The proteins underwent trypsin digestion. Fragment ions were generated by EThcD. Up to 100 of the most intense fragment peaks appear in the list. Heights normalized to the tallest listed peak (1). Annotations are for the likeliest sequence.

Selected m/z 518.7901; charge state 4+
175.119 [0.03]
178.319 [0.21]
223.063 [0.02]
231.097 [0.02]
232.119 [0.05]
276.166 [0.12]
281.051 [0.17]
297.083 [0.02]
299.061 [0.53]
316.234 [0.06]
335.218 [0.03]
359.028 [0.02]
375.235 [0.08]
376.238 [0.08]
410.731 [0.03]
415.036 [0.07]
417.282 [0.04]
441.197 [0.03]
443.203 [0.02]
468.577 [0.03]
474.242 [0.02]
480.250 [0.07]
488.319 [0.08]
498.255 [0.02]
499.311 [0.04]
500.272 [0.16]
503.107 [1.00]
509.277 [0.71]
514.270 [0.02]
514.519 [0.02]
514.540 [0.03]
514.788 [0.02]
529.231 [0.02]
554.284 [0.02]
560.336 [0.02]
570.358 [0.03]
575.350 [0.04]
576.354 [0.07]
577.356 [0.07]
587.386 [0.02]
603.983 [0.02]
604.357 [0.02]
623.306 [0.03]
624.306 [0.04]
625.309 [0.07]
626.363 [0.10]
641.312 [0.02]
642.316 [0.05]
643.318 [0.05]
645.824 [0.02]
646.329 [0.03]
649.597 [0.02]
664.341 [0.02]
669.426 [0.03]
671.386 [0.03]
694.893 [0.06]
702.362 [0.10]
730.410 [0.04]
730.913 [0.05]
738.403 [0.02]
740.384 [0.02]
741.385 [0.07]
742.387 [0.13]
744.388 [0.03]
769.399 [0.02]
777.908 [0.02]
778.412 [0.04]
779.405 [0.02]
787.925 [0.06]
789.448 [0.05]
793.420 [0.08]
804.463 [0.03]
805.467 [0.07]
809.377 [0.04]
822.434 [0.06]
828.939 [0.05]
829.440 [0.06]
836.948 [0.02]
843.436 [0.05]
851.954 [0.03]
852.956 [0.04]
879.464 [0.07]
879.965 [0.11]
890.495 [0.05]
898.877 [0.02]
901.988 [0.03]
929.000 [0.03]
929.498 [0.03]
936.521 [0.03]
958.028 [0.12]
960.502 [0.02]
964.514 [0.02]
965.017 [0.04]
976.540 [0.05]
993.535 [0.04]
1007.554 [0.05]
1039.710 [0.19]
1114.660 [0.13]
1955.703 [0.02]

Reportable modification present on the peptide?
Modifications to report: none.

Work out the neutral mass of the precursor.
Applying (m/z − 1.00728) × 4 yields 2071.131 Da.

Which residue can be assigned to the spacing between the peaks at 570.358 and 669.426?
The spacing comes out at 99.068. That corresponds to valine (V), residue mass 99.068.

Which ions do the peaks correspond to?
175.119 = y1, 702.362 = y13++, 468.577 = y13+++, 836.948 = y16++, 499.311 = z5, 822.434 = z8, 480.250 = z9++, 645.824 = z12++, 793.420 = z15++, 828.939 = z16++, 879.464 = z17++, 929.000 = z18++, 964.514 = z19++, 570.358 = b6, 669.426 = b7, 335.218 = b7++, 779.405 = b15++, 843.436 = b17++, 316.234 = c3, 417.282 = c4, 488.319 = c5, 587.386 = c6, 1114.660 = c11, 626.363 = c12++, 694.893 = c13++, 730.410 = c14++, 787.925 = c15++, 851.954 = c17++, 958.028 = c19++, 960.502 = z9+H, 375.235 = b8-NH3++, 730.913 = c14++ iso1, 829.440 = z16++ iso1, 879.965 = z17++ iso1, 929.498 = z18++ iso1, 965.017 = z19++ iso1

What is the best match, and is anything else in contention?
KAVTAVVPSPFHHADAGVLR (99%)

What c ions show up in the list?
c3, c4, c5, c6, c11, c12, c13, c14, c15, c17 and c19.